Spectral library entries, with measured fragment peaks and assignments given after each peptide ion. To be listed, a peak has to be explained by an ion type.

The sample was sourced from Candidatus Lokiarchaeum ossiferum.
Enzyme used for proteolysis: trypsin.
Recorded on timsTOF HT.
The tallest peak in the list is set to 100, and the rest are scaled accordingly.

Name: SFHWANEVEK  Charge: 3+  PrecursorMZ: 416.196
276.152 = 37 = y2
354.155 = 33 = b3-H2O
372.165 = 80 = b3
375.227 = 31 = y3
497.734 = 38 = y8-H2O²⁺
498.235 = 46 = y8-NH3²⁺
601.288 = 45 = y5-NH3
618.319 = 70 = y5
629.278 = 100 = b5
689.348 = 31 = y6
743.311 = 39 = b6
872.363 = 43 = b7
875.428 = 56 = y7
Reliability: 0.95

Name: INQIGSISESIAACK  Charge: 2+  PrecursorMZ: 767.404
356.194 = 24 = b3
469.276 = 23 = b4
526.295 = 25 = b5
592.306 = 27 = y6
653.837 = 31 = y13²⁺
702.351 = 33 = y14-NH3²⁺
721.354 = 33 = y7
758.390 = 29 = precursor-H2O²⁺
1065.523 = 100 = y11
1178.608 = 30 = y12
Reliability: 0.99